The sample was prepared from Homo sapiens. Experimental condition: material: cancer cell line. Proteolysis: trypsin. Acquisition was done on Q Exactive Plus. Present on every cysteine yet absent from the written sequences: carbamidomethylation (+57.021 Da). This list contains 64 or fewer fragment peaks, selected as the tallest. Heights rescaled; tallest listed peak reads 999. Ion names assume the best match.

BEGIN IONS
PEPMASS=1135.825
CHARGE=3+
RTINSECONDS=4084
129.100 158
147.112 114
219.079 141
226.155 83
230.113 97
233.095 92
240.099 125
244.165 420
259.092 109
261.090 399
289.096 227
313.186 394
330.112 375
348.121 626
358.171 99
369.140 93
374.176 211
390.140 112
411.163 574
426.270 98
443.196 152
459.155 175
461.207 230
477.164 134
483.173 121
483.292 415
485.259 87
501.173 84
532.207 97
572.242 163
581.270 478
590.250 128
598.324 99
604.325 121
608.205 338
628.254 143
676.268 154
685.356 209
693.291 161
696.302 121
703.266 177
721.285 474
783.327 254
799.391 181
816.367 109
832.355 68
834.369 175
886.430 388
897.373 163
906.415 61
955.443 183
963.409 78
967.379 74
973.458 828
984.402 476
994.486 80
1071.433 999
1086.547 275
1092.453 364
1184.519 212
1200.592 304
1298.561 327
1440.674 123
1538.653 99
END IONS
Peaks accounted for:
ion	m/z
y1	147.112
y2	244.165
y3	411.163
y5	581.270
y6	696.302
y7	783.327
y8	897.373
y9	984.402
y10	1071.433
y11	1184.519
y12	1298.561
b2	261.090
b3	348.121
b5	608.205
b6	721.285
b7	834.369
b8	963.409
b9	1092.453
y2-H2O	226.155
y3-H3PO4	313.186
y4-H3PO4	426.270
y5-H3PO4	483.292
y6-H3PO4	598.324
y7-H3PO4	685.356
y8-H3PO4	799.391
y9-H3PO4	886.430
y9-NH3	967.379
y10-H3PO4	973.458
y11-H3PO4	1086.547
y12-H3PO4	1200.592
b3-H2O	330.112
b7-H2O	816.367
a2	233.095
a6	693.291
int(SM)	219.079
int(QT)	230.113
int(EE)	259.092
int(QC)	289.096
int(QTQ)	358.171
int(MEI)	374.176
int(CQT)	390.140
int(SMEI)	461.207
int(ESME)	477.164
int(EIIE)	485.259
Potential peptides:
#1 MESMEIIEEIQCQTQQENLSSNSDGIS[+79.9663]PK | 98%
PTMs: phosphorylation on S27
Formula: C134H222N37O58PS3
Intensity explained: 83%
Cleavages seen: 18 of 28
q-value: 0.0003
Protein match: Serine/threonine-protein kinase ATR (ATR, Q13535)
Position in protein: 402-430
Residues whose order the peaks leave open: M1-E2, M4-E5, I10-E17, G25-I26